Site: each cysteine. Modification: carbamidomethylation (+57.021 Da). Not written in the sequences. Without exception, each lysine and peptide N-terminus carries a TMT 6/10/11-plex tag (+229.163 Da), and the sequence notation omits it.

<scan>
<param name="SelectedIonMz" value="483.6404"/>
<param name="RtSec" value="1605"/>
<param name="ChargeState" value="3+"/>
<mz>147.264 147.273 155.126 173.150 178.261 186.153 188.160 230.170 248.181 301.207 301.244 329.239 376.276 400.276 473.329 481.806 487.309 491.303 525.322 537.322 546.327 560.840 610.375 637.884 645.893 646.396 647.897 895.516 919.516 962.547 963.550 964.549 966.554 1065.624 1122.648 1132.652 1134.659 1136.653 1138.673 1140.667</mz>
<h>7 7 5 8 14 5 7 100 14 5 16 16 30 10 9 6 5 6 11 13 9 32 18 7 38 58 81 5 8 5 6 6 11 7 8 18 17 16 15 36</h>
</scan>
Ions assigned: 376.276 (y1 +K), 491.303 (y2 +D), 481.806 (y5^2 +GGK), 525.322 (y6^2 +S), 560.840 (y7^2 +A), 329.239 (b1 +V), 400.276 (b2 +A), 487.309 (b3 +S), 537.322 (b7^2), 301.244 (a1), 230.170 (intact tag)
Matches:
1. VASGGKDK | 0.99
Error: +1.8 ppm
Explained intensity: 35%
Bond coverage: 5 of 7
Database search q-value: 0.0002

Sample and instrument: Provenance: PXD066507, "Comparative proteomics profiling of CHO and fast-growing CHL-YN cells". Sample source (organism): Cricetulus griseus. Sample details: tmt channels: CHO-K1-IgG cells, CHL-YN-IgG cells, lung tissue (triplicates); fraction: 12. The digestion used trypsin. The peptide ions were fragmented by HCD; the mass spectrometer was Orbitrap Fusion Lumos.